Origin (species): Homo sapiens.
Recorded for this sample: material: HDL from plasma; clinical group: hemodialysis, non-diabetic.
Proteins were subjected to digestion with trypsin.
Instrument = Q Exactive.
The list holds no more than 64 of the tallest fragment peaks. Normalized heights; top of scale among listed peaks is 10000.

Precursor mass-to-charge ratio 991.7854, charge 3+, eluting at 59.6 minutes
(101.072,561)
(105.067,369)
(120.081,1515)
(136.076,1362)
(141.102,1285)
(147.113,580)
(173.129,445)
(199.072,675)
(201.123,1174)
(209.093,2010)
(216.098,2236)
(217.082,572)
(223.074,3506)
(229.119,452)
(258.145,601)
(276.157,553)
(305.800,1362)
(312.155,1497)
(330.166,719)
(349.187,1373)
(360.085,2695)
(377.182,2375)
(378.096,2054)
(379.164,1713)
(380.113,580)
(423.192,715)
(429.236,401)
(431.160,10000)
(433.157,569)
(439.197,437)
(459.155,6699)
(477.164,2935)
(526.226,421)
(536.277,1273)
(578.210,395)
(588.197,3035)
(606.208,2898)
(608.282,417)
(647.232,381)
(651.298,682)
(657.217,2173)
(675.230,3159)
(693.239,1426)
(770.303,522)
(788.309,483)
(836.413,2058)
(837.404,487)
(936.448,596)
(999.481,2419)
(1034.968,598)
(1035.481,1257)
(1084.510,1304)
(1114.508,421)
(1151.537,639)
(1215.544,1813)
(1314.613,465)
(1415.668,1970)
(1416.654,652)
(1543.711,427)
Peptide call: EPC(triox)VESLVSQYFQTVTDYGKDLM(ox)EK, 0.90
Modified residues: trioxidation on C3 and oxidation on M23 | Share of listed intensity explained: 72% | Precursor neutral mass: 2972.334 Da | Residues whose order the peaks leave open: E1-C3, S9-F12, G19-K20
Peak assignments:
101.07	Imm-Q
120.08	Imm-F
136.08	Imm-Y
147.11	y1
173.13	internal SL-CO
199.07	internal ES-H2O
201.12	internal SL
209.09	b2-H2O
216.10	internal SQ
217.08	internal ES
229.12	internal VE
258.15	y2-H2O
276.16	y2
312.16	internal ESL-H2O
330.17	internal ESL
349.19	internal YGK
360.09	b3-H2O
377.18	internal FQT
378.10	b3
379.16	internal SQY
380.11	internal C(triox)VE
423.19	y3
429.24	internal VESL
439.20	internal QYF
459.16	b4-H2O
477.16	b4
526.23	internal SQYF
536.28	y4
578.21	a5
588.20	b5-H2O
606.21	b5
608.28	y10^2+
651.30	y5
675.23	b6-H2O
693.24	b6
788.31	b7-H2O
836.41	y7
999.48	y8
1034.97	y17^2+
1084.51	y18^2+
1114.51	y9
1215.54	y10
1314.61	y11
1415.67	y12
1543.71	y13